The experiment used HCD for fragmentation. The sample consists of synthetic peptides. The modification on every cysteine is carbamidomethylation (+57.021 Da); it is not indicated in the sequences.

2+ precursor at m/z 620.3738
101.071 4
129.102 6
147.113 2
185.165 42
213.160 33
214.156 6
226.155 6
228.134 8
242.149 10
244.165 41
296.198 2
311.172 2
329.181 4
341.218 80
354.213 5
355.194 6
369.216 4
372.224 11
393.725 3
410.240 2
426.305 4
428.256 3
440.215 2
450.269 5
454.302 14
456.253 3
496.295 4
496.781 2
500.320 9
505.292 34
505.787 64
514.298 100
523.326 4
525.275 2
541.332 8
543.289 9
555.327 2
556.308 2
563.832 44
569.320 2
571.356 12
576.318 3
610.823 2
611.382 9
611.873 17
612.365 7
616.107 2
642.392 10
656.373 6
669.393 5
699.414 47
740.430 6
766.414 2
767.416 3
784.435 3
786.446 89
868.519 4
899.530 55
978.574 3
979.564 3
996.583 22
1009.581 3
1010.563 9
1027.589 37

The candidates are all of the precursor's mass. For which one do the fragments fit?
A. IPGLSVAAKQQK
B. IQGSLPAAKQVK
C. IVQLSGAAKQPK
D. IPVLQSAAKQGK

The answer is C. How many b and y ions match? 2 for A, 3 for B, 22 for C and 2 for D.

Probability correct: 99%
Ion assignments: 147.113 -> y1 +K; 244.165 -> y2 +P; 372.224 -> y3 +Q; 500.320 -> y4 +K; 571.356 -> y5 +A; 642.392 -> y6 +A; 699.414 -> y7 +G; 786.446 -> y8 +S; 393.725 -> y8 2+; 899.530 -> y9 +L; 450.269 -> y9 2+; 1027.589 -> y10 +Q; 514.298 -> y10 2+; 563.832 -> y11 2+ +V; 213.160 -> b2 +IV; 341.218 -> b3 +Q; 454.302 -> b4 +L; 541.332 -> b5 +S; 669.393 -> b7 +GA; 740.430 -> b8 +A; 868.519 -> b9 +K; 996.583 -> b10 +Q; 129.102 -> y1-H2O; 226.155 -> y2-H2O; 354.213 -> y3-H2O; 355.194 -> y3-NH3; 1009.581 -> y10-H2O; 1010.563 -> y10-NH3; 505.292 -> y10-H2O 2+; 505.787 -> y10-NH3 2+; 523.326 -> b5-H2O; 978.574 -> b10-H2O; 979.564 -> b10-NH3; 185.165 -> a2; 426.305 -> a4; 214.156 -> internal-QL-CO; 228.134 -> internal-VQ; 242.149 -> internal-QL; 311.172 -> internal-QLS-H2O; 329.181 -> internal-QLS; 101.071 -> imm(Q)